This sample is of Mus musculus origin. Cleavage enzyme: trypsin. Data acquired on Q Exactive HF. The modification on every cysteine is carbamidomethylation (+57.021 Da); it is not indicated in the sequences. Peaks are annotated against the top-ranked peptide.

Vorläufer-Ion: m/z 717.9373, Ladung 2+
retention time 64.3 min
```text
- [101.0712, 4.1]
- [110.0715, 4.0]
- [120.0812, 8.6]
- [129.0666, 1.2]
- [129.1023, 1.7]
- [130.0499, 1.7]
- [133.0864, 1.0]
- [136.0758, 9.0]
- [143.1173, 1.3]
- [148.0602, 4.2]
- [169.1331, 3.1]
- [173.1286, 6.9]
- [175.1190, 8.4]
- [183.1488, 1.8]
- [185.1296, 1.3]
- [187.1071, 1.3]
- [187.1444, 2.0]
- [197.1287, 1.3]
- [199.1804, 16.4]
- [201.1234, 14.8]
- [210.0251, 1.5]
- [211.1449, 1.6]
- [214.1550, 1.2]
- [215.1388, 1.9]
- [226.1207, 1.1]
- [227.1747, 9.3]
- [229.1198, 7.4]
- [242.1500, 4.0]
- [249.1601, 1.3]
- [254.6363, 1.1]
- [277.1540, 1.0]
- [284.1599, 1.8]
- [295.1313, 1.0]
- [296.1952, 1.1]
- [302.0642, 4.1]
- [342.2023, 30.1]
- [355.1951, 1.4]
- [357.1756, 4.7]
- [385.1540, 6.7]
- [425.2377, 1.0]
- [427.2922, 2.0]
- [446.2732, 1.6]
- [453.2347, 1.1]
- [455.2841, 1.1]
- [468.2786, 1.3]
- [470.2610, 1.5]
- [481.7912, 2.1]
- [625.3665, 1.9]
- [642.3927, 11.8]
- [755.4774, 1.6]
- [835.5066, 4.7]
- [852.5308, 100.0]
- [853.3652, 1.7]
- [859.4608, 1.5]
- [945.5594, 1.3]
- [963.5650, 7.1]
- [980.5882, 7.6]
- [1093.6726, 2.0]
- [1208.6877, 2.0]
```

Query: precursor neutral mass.
1433.860 Da, where the mass equals 2 times (m/z − 1.00728).

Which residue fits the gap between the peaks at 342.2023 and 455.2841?
gap=113.0818; residue=leucine or isoleucine (L/I); residue mass=113.0841

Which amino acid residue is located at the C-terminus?
Arginine, R.

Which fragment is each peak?
175.1190 y1 +R | 446.2732 y4 +SAL | 642.3927 y6 +PV | 755.4774 y7 +L | 852.5308 y8 +P | 980.5882 y9 +Q | 1093.6726 y10 +L | 227.1747 b2 +LL | 342.2023 b3 +D | 455.2841 b4 +L | 625.3665 y6-NH3 | 835.5066 y8-NH3 | 963.5650 y9-NH3 | 481.7912 y9-H2O²⁺ | 199.1804 a2 | 427.2922 a4 | 169.1331 internal-PV-CO | 183.1488 internal-PL-CO | 185.1296 internal-AL | 187.1071 internal-VS | 197.1287 internal-PV | 201.1234 internal-LD-CO | 211.1449 internal-PL | 214.1550 internal-LQ-CO | 226.1207 internal-QP | 229.1198 internal-LD | 242.1500 internal-LQ | 284.1599 internal-PVS | 355.1951 internal-PVSA | 357.1756 internal-DLQ | 468.2786 internal-PVSAL | 470.2610 internal-LDLQ | 101.0712 immonium Q

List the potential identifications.
  LLDLQPLPVSALR (prob. 99%)

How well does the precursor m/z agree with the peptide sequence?
The error is -0.4 ppm relative to the theoretical m/z of 717.9376.

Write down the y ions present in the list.
y1, y4, y6, y7, y8, y9 and y10.

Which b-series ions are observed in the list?
b2, b3 and b4.